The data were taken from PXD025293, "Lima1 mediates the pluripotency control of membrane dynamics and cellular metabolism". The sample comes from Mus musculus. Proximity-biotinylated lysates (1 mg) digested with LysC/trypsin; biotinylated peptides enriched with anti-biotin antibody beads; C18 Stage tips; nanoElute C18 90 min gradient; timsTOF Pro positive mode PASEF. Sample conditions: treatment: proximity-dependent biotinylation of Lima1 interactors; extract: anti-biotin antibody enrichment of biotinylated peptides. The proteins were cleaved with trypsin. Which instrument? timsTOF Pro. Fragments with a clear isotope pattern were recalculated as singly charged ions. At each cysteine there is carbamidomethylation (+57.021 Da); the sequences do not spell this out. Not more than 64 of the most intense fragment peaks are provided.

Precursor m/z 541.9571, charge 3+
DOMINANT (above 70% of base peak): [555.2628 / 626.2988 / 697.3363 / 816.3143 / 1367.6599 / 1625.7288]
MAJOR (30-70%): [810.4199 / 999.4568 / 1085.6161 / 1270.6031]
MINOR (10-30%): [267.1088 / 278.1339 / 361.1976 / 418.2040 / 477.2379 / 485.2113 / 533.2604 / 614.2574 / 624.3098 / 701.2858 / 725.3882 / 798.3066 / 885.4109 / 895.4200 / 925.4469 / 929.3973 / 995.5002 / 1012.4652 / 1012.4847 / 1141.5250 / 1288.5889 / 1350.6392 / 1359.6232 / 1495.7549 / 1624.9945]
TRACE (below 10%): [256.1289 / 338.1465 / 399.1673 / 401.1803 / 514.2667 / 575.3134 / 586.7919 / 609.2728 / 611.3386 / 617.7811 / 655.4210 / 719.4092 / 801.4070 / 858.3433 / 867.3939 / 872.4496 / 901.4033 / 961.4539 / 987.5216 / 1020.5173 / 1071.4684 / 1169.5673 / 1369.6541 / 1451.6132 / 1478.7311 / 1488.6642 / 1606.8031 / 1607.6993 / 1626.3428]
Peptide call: KKPTGLNCNLHWR (prob. 99%)
Modifications: only the fixed ones | Calculated monoisotopic mass: 1622.8464 Da | Stretches of unproven order: G5-L6, L10-H11, W12-R13
Fragment ions: 1367.6599 is y11 | 999.4568 is y7 | 1270.6031 is y10 | 1350.6392 is y11-17 | 1495.7549 is y12 | 885.4109 is y6 | 995.5002 is b9-18 | 361.1976 is y2 | 725.3882 is y5 | 611.3386 is y4 | 1478.7311 is y12-17 | 256.1289 is internal PTG | 1169.5673 is y9